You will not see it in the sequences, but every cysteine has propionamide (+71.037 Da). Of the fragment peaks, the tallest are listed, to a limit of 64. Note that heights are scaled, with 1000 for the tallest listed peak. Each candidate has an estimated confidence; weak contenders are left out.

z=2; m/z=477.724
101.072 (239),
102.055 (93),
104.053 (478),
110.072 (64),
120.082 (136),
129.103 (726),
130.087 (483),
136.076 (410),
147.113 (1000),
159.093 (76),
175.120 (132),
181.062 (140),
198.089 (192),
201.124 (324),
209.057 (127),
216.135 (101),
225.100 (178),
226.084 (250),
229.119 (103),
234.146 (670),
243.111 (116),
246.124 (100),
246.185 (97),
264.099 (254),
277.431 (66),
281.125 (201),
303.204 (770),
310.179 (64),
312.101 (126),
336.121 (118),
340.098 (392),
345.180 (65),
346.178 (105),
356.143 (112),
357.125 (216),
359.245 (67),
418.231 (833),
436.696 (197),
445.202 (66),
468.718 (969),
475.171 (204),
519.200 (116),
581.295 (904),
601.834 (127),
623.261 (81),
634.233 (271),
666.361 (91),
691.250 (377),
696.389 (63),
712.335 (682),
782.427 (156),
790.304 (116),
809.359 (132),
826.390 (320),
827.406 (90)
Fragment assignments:
  147.113 y(1) +K
  246.185 y(2) +V
  303.204 y(3) +G
  418.231 y(4) +D
  581.295 y(5) +Y
  712.335 y(6) +M
  826.390 y(7) +N
  243.111 b(2) +QN
  129.103 y(1)-18
  130.087 y(1)-17
  809.359 y(7)-17
  225.100 b(2)-18
  226.084 b(2)-17
  356.143 b(3)-18
  357.125 b(3)-17
  519.200 b(4)-18
  634.233 b(5)-18
  691.250 b(6)-18
  101.072 a(1)
  468.718 precursor-18^2+
  336.121 int YDG
  104.053 imm(M)
  136.076 imm(Y)
Peptide candidates:
#1 QNMYDGVK (confidence 0.99)
Mods: none
Elemental formula: C40H63N11O14S
Bond coverage: 7 of 7
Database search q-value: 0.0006
Measured neutral mass: 953.433 Da
Specificity: one end was not made by the enzyme
Order not fixed by the main ion series: none

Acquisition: Derived from Desulfofundulus sp. TPOSR. Recorded for this sample: strain: TPOSR (DSM 110707); genome: GCF_011393055.1; material: cells; treatment: lactate (20 mM) as electron donor; time: mid-exponential phase. The enzyme used for digestion was trypsin. How were the spectra acquired? On Orbitrap Exploris 480, using HCD.